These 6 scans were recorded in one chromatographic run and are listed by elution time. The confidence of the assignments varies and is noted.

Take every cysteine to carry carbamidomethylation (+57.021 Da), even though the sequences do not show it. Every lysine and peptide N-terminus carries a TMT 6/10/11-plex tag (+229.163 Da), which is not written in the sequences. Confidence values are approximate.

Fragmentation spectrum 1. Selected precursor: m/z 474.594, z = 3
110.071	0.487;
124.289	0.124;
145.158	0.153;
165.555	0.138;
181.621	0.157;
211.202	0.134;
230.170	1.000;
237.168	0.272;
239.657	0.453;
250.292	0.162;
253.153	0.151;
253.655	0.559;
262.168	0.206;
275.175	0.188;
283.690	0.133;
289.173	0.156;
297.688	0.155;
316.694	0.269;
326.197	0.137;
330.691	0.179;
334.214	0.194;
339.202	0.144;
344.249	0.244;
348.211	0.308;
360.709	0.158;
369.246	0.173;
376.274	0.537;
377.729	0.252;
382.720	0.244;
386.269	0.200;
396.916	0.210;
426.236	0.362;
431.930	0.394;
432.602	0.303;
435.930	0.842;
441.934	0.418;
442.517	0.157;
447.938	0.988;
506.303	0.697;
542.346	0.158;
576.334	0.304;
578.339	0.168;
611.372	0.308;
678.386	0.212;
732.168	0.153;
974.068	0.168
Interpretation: RHATSS[Phospho]PK, likely, 70%; else RHATS[Phospho]SPK, unlikely, 20%; else RHAT[Phospho]SSPK, unlikely, 5%
Observed mass: 1420.760 Da
Peak labels for the first candidate: 230.170 whole tag, 506.303 b(2)-NH3, 253.655 b(2)-NH3^2, 376.274 y(1), 110.071 immonium H, 441.934 parent-H3PO4^3, 426.236 b(6)-H3PO4^2, 348.211 b(4)^2, 237.168 y(2)^2, 382.720 b(5)-H2O^2, 678.386 b(4)-NH3, 262.168 b(2)^2, 386.269 b(1), 542.346 y(3)-H3PO4, 289.173 b(3)-NH3^2, 297.688 b(3)^2, 339.202 b(4)-H2O^2

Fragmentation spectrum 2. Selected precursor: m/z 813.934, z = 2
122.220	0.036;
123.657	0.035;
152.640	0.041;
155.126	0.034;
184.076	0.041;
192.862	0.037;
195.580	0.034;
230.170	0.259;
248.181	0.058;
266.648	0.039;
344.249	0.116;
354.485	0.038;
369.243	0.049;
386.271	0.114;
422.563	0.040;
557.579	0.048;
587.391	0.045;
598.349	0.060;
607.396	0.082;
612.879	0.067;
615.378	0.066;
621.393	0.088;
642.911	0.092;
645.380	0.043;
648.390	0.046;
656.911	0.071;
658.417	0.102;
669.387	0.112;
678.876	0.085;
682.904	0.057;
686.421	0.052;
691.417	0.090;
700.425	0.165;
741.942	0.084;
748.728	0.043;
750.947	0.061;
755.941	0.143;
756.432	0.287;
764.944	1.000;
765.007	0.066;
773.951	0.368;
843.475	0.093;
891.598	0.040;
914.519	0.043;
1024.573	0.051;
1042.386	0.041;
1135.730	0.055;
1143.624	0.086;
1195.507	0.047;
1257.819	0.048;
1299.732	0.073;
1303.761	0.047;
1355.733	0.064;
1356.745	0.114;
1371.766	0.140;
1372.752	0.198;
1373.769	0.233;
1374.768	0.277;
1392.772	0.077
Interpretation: RTQAPTKAS[Phospho]E, confident, 99%
Modifications: phosphorylation on S9; Chemical formula: C60[13C]8H118N17[15N]2O24P; Monoisotopic mass: 1625.8544 Da; Intensity explained: 40%; Backbone bonds with an ion: 5 of 9; Observed mass: 1625.853 Da
Peak labels: 764.944 parent-H3PO4^2, 230.170 whole tag, 386.271 b(1), 669.387 b(4)-NH3, 658.417 a(4), 843.475 y(6)-H3PO4, 691.417 b(9)-H3PO4^2, 621.393 b(7)^2, 1143.624 y(9)-H3PO4, 656.911 b(8)^2, 612.879 b(7)-NH3^2, 615.378 b(3), 598.349 b(3)-NH3, 686.421 b(4), 648.390 b(8)-NH3^2, 587.391 a(3), 645.380 y(4)-H3PO4, 914.519 y(7)-H3PO4

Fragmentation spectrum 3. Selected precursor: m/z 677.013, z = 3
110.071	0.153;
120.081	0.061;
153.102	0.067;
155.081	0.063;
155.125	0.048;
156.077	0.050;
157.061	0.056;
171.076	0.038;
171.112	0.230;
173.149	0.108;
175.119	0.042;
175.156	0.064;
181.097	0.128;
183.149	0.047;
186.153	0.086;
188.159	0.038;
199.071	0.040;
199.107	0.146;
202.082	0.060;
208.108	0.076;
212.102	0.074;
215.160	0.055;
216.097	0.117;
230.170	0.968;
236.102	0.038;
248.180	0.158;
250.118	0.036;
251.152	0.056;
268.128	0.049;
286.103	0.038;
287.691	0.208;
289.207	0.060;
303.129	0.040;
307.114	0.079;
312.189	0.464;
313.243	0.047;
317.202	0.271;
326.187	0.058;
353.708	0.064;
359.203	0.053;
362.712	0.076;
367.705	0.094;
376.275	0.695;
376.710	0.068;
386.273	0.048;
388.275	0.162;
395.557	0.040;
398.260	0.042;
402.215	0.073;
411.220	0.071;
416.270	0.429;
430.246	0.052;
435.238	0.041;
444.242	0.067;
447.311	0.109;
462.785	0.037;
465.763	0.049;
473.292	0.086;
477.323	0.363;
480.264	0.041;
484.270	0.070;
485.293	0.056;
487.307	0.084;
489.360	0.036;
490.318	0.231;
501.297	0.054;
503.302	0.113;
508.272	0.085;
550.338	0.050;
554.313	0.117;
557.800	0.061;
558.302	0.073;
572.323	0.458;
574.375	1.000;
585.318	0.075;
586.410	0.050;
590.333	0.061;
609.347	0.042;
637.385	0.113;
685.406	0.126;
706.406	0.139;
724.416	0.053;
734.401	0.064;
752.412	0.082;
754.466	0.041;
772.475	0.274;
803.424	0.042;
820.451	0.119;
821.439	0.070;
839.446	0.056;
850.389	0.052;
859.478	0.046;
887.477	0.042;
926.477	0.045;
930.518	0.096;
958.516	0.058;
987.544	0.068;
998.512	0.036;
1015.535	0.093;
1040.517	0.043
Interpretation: SVSS[Phospho]PTSSNTPTPTK, likely, 80%; else SVSSPT[Phospho]SSNTPTPTK, unlikely, 20%
Observed mass: 2028.017 Da
Peak labels for the first candidate: 574.375 y(3), 230.170 whole tag, 376.275 y(1), 572.323 b(4)-H3PO4, 416.270 b(2), 477.323 y(2), 772.475 y(5), 317.202 b(1), 287.691 y(3)^2, 388.275 a(2), 503.302 b(3), 289.207 a(1), 485.293 b(3)-H2O, 850.389 b(6)-H2O, 398.260 b(2)-H2O, 754.466 y(5)-H2O, 303.129 int(SNT)

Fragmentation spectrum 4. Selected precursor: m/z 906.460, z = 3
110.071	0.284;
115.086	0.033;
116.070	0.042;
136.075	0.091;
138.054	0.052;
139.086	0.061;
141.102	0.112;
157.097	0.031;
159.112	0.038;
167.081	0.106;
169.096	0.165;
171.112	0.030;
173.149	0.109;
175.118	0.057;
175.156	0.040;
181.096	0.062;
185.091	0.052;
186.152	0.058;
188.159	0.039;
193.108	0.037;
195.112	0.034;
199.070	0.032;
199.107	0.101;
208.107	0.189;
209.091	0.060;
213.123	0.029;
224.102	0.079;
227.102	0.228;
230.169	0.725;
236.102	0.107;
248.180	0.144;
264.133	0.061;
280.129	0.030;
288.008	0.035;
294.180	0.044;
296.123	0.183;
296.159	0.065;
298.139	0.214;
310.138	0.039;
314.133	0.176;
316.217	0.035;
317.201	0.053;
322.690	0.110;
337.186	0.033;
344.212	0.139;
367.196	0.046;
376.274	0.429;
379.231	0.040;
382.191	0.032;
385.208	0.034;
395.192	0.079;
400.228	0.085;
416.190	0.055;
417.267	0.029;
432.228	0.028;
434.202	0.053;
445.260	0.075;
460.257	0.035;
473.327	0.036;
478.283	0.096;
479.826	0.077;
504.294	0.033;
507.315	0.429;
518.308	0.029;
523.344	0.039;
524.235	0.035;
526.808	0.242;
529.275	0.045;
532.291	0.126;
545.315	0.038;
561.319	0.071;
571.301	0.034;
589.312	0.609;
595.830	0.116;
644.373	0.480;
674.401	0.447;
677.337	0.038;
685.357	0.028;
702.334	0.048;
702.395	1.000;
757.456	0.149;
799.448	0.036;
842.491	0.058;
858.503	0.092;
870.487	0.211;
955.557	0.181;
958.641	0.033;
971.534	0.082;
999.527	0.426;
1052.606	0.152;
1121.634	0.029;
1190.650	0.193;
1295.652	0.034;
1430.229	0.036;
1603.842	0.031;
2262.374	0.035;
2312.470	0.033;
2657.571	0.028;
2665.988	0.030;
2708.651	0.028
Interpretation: NTSGLPAEPESVSS[Phospho]PPTLHMK, probable, 95%
Modifications: phosphorylation on S14; Chemical formula: C109[13C]8H192N27[15N]2O40PS; Monoisotopic mass: 2716.3549 Da; Intensity explained: 74%; Backbone bonds with an ion: 15 of 20; Observed mass: 2716.358 Da
Peak labels: 702.395 b(5), 230.169 whole tag, 589.312 b(4), 644.373 y(3), 674.401 a(5), 376.274 y(1), 507.315 y(2), 999.527 b(8), 110.071 immonium H, 526.808 y(7)^2, 227.102 int(EP), 298.139 int(PAE), 870.487 b(7), 296.123 int(PES-H2O), 955.557 y(6), 314.133 int(PES), 169.096 int(PA), 1052.606 y(7), 757.456 y(4), 344.212 b(1), 532.291 b(3), 141.102 int(PA-CO), 322.690 y(3)^2, 199.107 int(PT), 478.283 y(6)^2, 858.503 y(5), 971.534 a(8), 395.192 int(PAEP), 445.260 b(2), 561.319 y(8)-H3PO4^2, 296.159 int(PPT), 181.096 int(PT-H2O), 209.091 int(EP-H2O), 842.491 a(7), 379.231 y(4)^2, 677.337 int(PPTLHM), 799.448 b(6), 524.235 int(PAEPE), 316.217 a(1), 571.301 b(4)-H2O, 195.112 int(PP), 504.294 a(3), 382.191 int(LHM), 171.112 int(GL), 280.129 int(PAE-H2O), 1121.634 y(8)-H3PO4, 417.267 a(2)

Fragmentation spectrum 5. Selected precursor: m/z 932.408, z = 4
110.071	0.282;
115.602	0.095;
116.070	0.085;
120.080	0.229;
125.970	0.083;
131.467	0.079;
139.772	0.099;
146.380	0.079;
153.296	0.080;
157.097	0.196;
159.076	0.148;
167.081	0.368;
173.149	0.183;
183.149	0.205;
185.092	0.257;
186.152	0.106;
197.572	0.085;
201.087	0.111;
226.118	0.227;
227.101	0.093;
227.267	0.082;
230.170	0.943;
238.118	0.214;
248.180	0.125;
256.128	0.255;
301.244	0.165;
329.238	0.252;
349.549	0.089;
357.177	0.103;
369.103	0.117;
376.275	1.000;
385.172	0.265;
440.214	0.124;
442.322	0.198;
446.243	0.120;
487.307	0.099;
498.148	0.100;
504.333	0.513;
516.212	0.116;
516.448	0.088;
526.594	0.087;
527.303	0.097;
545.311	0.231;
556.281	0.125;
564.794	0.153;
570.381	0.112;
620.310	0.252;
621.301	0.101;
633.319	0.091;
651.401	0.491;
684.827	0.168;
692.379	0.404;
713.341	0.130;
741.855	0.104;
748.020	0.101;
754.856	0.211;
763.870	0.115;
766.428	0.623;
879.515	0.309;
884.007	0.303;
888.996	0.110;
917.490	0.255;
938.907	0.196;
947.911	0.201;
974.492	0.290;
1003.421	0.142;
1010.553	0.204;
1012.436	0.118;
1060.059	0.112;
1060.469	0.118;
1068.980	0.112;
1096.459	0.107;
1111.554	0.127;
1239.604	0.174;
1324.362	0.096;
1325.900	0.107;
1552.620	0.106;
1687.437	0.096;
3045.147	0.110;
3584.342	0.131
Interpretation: VLSGNCNHQEGTSS[Phospho]DDELPS[Phospho]AEMIDFQK, unlikely, 20%; else VLSGNCNHQEGTS[Phospho]S[Phospho]DDELPSAEMIDFQK, unlikely, 20%; else VLSGNCNHQEGTS[Phospho]SDDELPS[Phospho]AEMIDFQK, unlikely, 15%; else VLSGNCNHQEGT[Phospho]SS[Phospho]DDELPSAEMIDFQK, unlikely, 15%
Observed mass: 3725.603 Da
Peak labels for the first candidate: 376.275 y(1), 230.170 whole tag, 766.428 y(4), 504.333 y(2), 651.401 y(3), 879.515 y(5), 974.492 b(7), 110.071 immonium H, 329.238 b(1), 620.310 b(9)^2, 120.080 immonium F, 754.856 b(12)-H2O^2, 1010.553 y(6), 442.322 b(2), 1239.604 b(9), 684.827 b(10)^2, 301.244 a(1), 713.341 b(11)^2, 1111.554 b(8), 556.281 b(8)^2, 763.870 b(12)^2, 487.307 y(2)-NH3

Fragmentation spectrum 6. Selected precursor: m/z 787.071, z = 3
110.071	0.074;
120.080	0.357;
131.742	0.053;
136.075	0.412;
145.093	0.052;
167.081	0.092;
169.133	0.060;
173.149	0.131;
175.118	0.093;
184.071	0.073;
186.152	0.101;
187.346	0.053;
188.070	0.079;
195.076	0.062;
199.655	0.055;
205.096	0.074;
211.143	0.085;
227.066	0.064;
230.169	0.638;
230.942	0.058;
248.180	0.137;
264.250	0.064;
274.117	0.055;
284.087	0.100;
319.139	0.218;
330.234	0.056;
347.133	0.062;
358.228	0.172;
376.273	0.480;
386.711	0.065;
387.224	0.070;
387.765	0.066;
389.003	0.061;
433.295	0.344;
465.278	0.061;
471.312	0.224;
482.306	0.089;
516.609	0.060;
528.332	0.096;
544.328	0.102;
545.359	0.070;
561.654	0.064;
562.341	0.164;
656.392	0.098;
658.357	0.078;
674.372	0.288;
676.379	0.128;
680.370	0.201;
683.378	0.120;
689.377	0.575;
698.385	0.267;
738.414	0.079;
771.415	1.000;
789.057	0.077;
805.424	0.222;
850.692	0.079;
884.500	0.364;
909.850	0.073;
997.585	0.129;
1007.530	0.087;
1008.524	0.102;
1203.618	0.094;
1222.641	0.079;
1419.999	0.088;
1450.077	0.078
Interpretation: QLGQDLLNS[Phospho]YIENEGK, possible, 55%; else QLGQDLLNSY[Phospho]IENEGK, possible, 40%
Observed mass: 2358.191 Da
Peak labels for the first candidate: 771.415 b(5), 230.169 whole tag, 376.273 y(1), 136.075 immonium Y, 884.500 b(6), 433.295 y(2), 471.312 b(2), 805.424 y(5), 358.228 b(1), 562.341 y(3), 997.585 b(7), 676.379 y(4), 544.328 y(3)-H2O, 656.392 b(4), 528.332 b(3), 330.234 a(1)

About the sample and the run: The sample derives from Homo sapiens. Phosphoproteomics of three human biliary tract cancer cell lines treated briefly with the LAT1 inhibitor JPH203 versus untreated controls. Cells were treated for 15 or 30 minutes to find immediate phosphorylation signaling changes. Tryptic phosphopeptides enriched by Fe(III)-IMAC, TMT 10-plex labeled, mixed, high pH C18 fractionated; nano LC-MS/MS on Q Exactive, MS2-based TMT quantitation. Sample details: material: biliary tract cancer cells; strain: KKU-100; time: 15 min; extract: Fe(III)-IMAC phosphopeptide enrichment. Cleaved with trypsin. Acquisition instrument: Q Exactive.